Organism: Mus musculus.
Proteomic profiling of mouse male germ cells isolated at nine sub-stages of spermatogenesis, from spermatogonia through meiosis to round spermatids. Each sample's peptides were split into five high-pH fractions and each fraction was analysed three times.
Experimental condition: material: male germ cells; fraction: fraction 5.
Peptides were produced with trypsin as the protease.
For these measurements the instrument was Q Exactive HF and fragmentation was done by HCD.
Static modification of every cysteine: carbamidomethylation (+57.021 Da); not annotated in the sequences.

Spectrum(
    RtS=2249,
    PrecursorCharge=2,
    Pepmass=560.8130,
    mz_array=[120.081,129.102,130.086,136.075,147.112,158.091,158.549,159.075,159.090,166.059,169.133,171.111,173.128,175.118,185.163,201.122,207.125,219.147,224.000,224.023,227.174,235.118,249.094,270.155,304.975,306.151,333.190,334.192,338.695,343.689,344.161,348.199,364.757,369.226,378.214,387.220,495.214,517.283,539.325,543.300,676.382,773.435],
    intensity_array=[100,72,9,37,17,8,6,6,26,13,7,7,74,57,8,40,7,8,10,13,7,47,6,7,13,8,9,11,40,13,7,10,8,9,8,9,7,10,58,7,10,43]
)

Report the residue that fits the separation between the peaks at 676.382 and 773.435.
The match is proline (P): gap 97.053, residue mass 97.053.

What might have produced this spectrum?
TVFPHGLPPR
Certainty: 99%
Also possible: nothing close

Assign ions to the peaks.
120.081 -> imm F | 158.091 -> y1-NH3 | 171.111 -> int(GL) | 173.128 -> a2 | 175.118 -> y1 | 201.122 -> b2 | 235.118 -> int(PH) | 338.695 -> y6++ | 369.226 -> y3 | 387.220 -> y7++ | 539.325 -> y5 | 676.382 -> y6 | 773.435 -> y7

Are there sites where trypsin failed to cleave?
No site was missed.

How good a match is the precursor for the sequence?
The calculated m/z comes out at 560.8167, for an error of -6.7 ppm.

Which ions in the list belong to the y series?
y1, y3, y5, y6 and y7.

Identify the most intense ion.
m/z 120.081 is imm F: the immonium ion of phenylalanine.